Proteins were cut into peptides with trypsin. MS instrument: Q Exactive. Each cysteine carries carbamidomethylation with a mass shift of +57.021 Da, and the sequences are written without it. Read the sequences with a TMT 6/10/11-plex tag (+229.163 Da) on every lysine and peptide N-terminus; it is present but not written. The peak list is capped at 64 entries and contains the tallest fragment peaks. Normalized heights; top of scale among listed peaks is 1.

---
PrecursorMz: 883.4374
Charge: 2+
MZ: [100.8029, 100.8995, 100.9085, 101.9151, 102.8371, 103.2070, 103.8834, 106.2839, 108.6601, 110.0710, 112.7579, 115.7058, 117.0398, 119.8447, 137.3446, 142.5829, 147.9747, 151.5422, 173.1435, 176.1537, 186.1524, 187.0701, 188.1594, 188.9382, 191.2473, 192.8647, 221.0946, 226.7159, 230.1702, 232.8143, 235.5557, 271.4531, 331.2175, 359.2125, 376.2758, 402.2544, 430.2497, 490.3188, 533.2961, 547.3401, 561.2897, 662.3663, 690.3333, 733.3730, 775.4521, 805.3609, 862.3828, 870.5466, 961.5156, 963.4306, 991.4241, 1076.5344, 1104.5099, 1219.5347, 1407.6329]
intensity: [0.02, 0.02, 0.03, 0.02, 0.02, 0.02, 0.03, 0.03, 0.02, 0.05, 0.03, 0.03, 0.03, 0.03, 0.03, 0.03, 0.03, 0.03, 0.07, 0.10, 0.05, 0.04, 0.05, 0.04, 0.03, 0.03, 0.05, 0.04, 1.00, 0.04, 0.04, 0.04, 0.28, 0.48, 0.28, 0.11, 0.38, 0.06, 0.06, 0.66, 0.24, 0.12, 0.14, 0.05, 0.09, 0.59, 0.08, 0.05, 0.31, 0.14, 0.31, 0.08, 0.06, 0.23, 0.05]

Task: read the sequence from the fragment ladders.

Neutral mass 1764.860 Da (precursor m/z 883.4374, 2+).

y ladder as read from the C-terminus, with water plus a proton (19.018) as the base:
y1 376.2758: +357.2580 = K(+229.16)
y2 490.3188: +114.0430 = N
y3 547.3401: +57.0213 = G
y4 662.3663: +115.0262 = D
y5 775.4521: +113.0858 = L/I
y? 961.5156: +186.0635 = possibly W, or A + D, or E + G (order not shown)
y? 1076.5344: +115.0188 = D
From the final y ion to the full peptide (MH+): 689.33 = a gap, not read here

b series (read from the N-terminus; start 1.007, a proton):
b1 359.2125: +358.2052 = E with the terminal +229.16
b2 430.2497: +71.0372 = A
b3 561.2897: +131.0400 = M
b4 690.3333: +129.0436 = E
b5 805.3609: +115.0276 = D
b6 862.3828: +57.0219 = G
b7 991.4241: +129.0413 = E
b8 1104.5099: +113.0858 = L/I
b9 1219.5347: +115.0248 = D
Remainder from the last b ion to MH+ minus water: 528.32 = a gap, not read here

Spectrum assigned to EAMEDGEIDGNK (calc. 1764.861 Da). Telling L from I takes more than these masses.

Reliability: 99%
Ions assigned: 187.0701 internal-GE, 230.1702 whole tag, 331.2175 a1, 359.2125 b1, 376.2758 y1, 402.2544 a2, 430.2497 b2, 490.3188 y2, 533.2961 a3, 547.3401 y3, 561.2897 b3, 662.3663 y4, 690.3333 b4, 775.4521 y5, 805.3609 b5, 862.3828 b6, 961.5156 y7, 963.4306 a7, 991.4241 b7, 1076.5344 y8, 1104.5099 b8, 1219.5347 b9